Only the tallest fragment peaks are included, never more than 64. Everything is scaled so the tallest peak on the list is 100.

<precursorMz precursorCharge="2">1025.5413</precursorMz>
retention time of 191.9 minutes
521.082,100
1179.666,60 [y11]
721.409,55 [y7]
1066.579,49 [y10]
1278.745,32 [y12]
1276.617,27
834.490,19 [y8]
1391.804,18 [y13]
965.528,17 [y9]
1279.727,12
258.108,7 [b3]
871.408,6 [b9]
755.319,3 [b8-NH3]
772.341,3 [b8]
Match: DAASNAELVITMLPAAAHVR
Estimated confidence: 0.60
Runners-up: DAAANSELVITMLPAAAHVR - 0.25
Another sequence also explains some of the peaks.

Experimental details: The sample is from Pseudomonas putida KT2440. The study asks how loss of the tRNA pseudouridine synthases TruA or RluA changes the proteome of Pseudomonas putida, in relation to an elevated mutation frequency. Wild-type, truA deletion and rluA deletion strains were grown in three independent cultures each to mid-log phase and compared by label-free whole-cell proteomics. Experimental condition: strain: PaW85 (KT2440 isogenic); material: whole cells; genotype: wild type; medium: M9 glucose + casamino acids; time: mid-log phase. Cleavage enzyme: trypsin. Instrument = LTQ Orbitrap XL.